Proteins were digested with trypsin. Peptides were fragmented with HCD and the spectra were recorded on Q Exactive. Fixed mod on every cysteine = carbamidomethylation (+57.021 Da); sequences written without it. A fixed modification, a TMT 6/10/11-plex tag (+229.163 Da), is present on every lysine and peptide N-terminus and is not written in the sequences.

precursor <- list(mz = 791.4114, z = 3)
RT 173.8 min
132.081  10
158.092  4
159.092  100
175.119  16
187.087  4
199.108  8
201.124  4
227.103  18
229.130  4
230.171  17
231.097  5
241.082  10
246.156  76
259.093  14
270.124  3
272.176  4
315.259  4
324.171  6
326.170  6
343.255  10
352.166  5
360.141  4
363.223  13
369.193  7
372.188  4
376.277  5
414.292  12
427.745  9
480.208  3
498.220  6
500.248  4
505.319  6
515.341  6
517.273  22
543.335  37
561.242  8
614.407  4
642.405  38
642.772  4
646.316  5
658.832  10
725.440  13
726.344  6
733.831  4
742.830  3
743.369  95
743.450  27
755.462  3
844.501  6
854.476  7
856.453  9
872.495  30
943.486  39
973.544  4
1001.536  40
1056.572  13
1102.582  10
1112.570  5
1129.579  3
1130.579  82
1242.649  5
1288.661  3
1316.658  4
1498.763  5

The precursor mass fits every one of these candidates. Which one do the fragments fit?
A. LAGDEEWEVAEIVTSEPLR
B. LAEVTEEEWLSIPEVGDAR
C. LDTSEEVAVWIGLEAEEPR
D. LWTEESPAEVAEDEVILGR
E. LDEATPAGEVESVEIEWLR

Candidate B, LAEVTEEEWLSIPEVGDAR. Compare the matched b and y ions: 3 for A, 19 for B, 3 for C, 3 for D and 3 for E.

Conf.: 99%
Peak identities:
- W immonium, 159.09
- y7, 743.37
- b8, 1130.58
- y2, 246.16
- b7, 1001.54
- y9, 943.49
- b4, 642.41
- b3, 543.34
- b6, 872.50
- b5, 743.45
- y5, 517.27
- internal-PE, 227.10
- intact tag, 230.17
- y1, 175.12
- internal-EE, 259.09
- y10, 1056.57
- b5-H2O, 725.44
- b2, 414.29
- b1, 343.26
- internal-EE-H2O, 241.08
- a8, 1102.58
- y8, 856.45
- internal-PE-CO, 199.11
- b6-H2O, 854.48
- a3, 515.34
- internal-PEV, 326.17
- y7-NH3, 726.34
- a6, 844.50
- internal-PEVGD, 498.22
- y6, 646.32
- b11-H2O, 1498.76
- internal-TE, 231.10
- y11, 1242.65
- b8-H2O, 1112.57
- y2-NH3, 229.13
- a7, 973.54
- b9, 1316.66
- a1, 315.26
- internal-VT, 201.12
- internal-TEE, 360.14
- y1-NH3, 158.09
- a4, 614.41
- y7++, 372.19
- y5-NH3, 500.25
- a9, 1288.66